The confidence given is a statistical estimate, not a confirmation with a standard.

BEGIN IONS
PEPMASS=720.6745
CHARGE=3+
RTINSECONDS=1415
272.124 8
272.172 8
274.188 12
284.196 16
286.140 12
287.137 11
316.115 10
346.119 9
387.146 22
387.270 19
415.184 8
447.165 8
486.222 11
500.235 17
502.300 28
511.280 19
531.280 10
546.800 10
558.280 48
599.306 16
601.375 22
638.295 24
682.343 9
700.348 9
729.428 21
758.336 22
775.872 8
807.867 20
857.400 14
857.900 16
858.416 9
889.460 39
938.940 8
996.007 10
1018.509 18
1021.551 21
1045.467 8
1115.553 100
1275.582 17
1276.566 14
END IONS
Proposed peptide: VDAEALTGQC(cam)PEC(cam)QVDLVR
Probability correct: 99%
Modified residues: carbamidomethylation on C10 and carbamidomethylation on C13; Calculated mass: 2158.9987 Da; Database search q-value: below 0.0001; Neutral mass: 2159.002 Da; Residues whose order the peaks leave open: V1-A3, G8-Q9, V18-R19
Assigned peaks: 274.188 y2, 387.270 y3, 502.300 y4, 601.375 y5, 729.428 y6, 889.460 y7, 1018.509 y8, 1115.553 y9, 558.280 y9²⁺, 1275.582 y10, 638.295 y10²⁺, 286.140 b3, 415.184 b4, 486.222 b5, 599.306 b6, 700.348 b7, 1045.467 b10, 682.343 b7-H2O, 272.124 int AEA, 287.137 int TGQ, 316.115 int DAE, 346.119 int GQC(cam), 447.165 int TGQC(cam)

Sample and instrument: In terms of species, the sample is from Myxococcus xanthus. The protease here was trypsin. Mass spectrometer: Orbitrap Exploris 480. Fragmentation method: HCD.